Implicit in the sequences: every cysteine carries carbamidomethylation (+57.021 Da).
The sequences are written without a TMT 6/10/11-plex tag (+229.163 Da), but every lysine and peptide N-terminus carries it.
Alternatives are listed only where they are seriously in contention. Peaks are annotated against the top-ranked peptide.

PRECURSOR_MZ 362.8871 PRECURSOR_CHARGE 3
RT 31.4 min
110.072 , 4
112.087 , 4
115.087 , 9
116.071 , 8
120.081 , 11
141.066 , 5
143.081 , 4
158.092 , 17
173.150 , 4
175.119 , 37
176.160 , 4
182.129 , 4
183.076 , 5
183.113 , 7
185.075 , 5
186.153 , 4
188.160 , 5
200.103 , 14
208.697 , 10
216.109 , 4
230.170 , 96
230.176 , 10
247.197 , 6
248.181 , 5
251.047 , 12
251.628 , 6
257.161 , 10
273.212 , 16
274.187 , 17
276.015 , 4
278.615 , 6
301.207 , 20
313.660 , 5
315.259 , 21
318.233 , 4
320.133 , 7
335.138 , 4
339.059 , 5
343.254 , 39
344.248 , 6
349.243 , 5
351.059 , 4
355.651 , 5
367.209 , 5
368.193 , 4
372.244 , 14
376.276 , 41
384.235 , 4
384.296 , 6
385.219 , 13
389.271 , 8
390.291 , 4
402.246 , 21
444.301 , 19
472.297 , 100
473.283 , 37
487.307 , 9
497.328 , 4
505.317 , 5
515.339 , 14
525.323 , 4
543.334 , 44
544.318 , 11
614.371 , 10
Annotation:
175.119 y1 +R
274.187 y2 +V
402.246 y3 +Q
473.283 y4 +A
544.318 y5 +A
343.254 b1 +L
472.297 b2 +E
543.334 b3 +A
614.371 b4 +A
158.092 y1-NH3
257.161 y2-NH3
384.235 y3-H2O
385.219 y3-NH3
525.323 b3-H2O
315.259 a1
444.301 a2
515.339 a3
115.087 internal-AA-CO
143.081 internal-AA
200.103 internal-AQ
112.087 imm(R-NH3)
230.170 cleaved tag
Putative peptide: LEAAAQVR (near certain, 99%)
Modified residues: only the fixed ones; Monoisotopic mass: 1085.6396 Da; Precursor mass error: -0.1 ppm; Share of listed intensity explained: 64%; Bonds covered: 7 of 7; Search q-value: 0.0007; Observed mass: 1085.639 Da; Order not shown by the fragments: none

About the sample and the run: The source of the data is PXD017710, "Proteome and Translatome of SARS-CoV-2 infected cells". Species of origin: Homo sapiens. Conditions of this sample: run type: fraction series; material: cells; fraction: 3. Protease for the digest: trypsin. How were the spectra acquired? On Q Exactive HF, using HCD.